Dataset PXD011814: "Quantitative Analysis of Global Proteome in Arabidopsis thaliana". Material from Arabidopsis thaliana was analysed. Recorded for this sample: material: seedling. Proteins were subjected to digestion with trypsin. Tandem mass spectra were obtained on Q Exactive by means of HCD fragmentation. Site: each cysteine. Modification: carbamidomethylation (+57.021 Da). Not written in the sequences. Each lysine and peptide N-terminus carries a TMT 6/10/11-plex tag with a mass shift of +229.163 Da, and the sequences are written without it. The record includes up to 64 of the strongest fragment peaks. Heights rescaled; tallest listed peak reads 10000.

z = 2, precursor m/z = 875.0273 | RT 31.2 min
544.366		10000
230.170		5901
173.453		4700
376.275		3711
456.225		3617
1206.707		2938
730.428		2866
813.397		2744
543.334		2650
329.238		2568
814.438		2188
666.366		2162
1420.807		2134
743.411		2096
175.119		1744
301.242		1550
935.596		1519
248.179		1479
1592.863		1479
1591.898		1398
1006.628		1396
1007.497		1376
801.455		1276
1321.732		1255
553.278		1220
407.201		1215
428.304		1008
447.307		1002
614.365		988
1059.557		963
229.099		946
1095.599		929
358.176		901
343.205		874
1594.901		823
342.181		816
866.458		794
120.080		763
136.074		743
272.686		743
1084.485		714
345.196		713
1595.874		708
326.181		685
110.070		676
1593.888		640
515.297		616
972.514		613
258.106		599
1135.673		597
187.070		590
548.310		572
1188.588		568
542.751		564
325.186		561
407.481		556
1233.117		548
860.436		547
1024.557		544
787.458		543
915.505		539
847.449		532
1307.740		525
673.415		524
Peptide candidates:
  VVDAEAPLAIVVPAR - 99%
Mods: only the fixed ones; Molecular formula: C77[13C]4H138N19[15N]O22; Error: +0.1 ppm; Backbone bonds with an ion: 9 of 14; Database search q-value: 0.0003; Residues the ladder does not order: P7-A9, I10-V12, P13-A14
Fragment matches: 175.119 y1+, 343.205 y3+, 935.596 y9+, 1006.628 y10+, 1135.673 y11+, 1206.707 y12+, 1321.732 y13+, 1420.807 y14+, 329.238 b1+, 428.304 b2+, 543.334 b3+, 614.365 b4+, 743.411 b5+, 814.438 b6+, 1095.599 b9+, 326.181 y3-NH3+, 301.242 a1+, 230.170 whole tag